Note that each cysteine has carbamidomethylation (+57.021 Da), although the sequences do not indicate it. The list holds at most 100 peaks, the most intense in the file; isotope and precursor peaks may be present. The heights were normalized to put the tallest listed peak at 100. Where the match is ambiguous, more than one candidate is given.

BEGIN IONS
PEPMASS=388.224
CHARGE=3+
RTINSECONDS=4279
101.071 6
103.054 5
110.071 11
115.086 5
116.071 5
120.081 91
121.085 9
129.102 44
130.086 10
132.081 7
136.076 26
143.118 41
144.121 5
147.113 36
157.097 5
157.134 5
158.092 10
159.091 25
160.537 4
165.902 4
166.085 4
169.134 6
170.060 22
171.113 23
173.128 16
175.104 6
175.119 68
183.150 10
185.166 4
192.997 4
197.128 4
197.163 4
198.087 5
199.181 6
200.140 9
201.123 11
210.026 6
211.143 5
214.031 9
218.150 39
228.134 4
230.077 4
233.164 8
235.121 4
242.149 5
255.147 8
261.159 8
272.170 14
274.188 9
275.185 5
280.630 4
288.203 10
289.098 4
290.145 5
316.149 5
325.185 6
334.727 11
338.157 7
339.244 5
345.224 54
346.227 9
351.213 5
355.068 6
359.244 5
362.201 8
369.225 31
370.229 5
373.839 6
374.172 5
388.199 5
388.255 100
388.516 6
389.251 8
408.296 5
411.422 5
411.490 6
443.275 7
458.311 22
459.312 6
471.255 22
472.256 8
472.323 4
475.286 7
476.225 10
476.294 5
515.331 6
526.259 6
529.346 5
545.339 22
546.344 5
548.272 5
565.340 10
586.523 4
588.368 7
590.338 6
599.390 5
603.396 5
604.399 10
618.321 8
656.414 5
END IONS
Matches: {"KLNDFSLAVR": "confident"}
Molecular formula: C52H87N15O15
Bond coverage: 6 of 9
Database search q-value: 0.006
Neutral mass: 1161.650 Da
Residues the ladder does not order: K1-D4
Ion assignments:
175.12	y1
274.19	y2
345.22	y3
458.31	y4
545.34	y5
471.26	b4
618.32	b5
158.09	y1-NH3
120.08	F immonium
121.09	F immonium isotope
346.23	y3 isotope
459.31	y4 isotope
472.26	b4 isotope
546.34	y5 isotope

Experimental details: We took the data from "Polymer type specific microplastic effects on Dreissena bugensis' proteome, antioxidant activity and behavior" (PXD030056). The sample was taken from Dreissena rostriformis bugensis. Conditions of this sample: material: digestive gland. Enzyme: trypsin. The measurements were made on Q Exactive HF-X.